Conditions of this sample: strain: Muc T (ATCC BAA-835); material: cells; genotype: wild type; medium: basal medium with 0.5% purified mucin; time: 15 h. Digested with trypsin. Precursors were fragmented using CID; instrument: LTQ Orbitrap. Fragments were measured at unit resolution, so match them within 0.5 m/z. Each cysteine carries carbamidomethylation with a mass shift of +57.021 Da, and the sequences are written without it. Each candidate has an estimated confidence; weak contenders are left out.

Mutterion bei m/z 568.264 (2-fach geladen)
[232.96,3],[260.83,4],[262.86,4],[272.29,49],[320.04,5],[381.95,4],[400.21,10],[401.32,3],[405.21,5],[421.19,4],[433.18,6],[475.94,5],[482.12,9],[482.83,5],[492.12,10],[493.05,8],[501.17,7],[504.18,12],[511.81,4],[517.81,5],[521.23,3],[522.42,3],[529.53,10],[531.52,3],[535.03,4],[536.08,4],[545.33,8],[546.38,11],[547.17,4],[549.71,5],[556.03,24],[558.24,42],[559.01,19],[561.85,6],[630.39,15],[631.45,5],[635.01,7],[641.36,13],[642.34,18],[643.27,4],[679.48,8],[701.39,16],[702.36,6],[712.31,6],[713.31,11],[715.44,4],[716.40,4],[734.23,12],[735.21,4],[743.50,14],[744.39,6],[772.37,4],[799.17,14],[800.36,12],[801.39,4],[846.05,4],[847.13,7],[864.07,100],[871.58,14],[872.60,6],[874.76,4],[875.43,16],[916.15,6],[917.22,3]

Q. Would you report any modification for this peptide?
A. No modification to report.

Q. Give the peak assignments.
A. y2 +PR = 272.29; y4 +ND = 501.17; y7 +DCV = 875.43; b7 = 864.07

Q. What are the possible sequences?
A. IFDCVNDPR
Confidence in the match: fairly high
Could also be: nothing close

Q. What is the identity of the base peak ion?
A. m/z 864.07 is identified as b7, representing the first 7 residues (IFDCVND), charge 1+.

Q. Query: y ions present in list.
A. y2, y4 and y7.